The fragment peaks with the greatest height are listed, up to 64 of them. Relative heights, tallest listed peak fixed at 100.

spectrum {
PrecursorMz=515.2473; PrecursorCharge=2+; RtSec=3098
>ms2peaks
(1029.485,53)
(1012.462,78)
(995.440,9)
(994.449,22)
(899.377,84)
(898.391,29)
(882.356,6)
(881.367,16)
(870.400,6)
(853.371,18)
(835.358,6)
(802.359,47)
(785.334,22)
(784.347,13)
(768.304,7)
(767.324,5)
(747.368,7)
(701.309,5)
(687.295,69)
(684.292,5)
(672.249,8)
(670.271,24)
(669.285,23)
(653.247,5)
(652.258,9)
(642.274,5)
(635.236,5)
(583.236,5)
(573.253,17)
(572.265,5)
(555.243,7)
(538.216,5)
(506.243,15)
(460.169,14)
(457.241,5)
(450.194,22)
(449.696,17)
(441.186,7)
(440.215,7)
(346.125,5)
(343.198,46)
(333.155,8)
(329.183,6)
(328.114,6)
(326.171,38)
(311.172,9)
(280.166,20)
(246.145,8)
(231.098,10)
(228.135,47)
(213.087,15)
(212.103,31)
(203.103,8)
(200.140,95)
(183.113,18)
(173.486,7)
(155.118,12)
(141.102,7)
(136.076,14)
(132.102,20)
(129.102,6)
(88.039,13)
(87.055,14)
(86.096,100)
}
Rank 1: NLTEDNPNL 0.99
Monoisotopic mass: 1028.4775 Da; Cleavages seen: 7 of 8; Protein: Sentrin-specific protease 7 (SENP7, Q9BQF6); Location: 818-826; Order not shown by the fragments: N1-L2
Peaks accounted for: Imm-L/I = 86.096, a2 = 200.140, b6 = 687.295, parent = 1029.485, y7 = 802.359, b2 = 228.135, y3 = 343.198, y3-17 = 326.171, int(NP) = 212.103, b8 = 898.391, b6-17 = 670.271, b6-18 = 669.285, y7-17 = 785.334, y1 = 132.102, b5 = 573.253, b8-17 = 881.367, int(TE-18) = 213.087, parent-18(2+) = 506.243, int(TEDN) = 460.169, a1 = 87.055, b7 = 784.347, Imm-D = 88.039, int(TE) = 231.098, b3-18 = 311.172, y2 = 246.145, int(TE-28) = 203.103, b4-18 = 440.215, b5-18 = 555.243, a8 = 870.400, b3 = 329.183, int(TED-18) = 328.114, y4 = 457.241, b7-17 = 767.324, y6 = 701.309, int(TED) = 346.125, y5 = 572.265

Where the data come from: The material is from Homo sapiens. Digestion: none; peptides measured without protease treatment. MS/MS acquired on Orbitrap Fusion.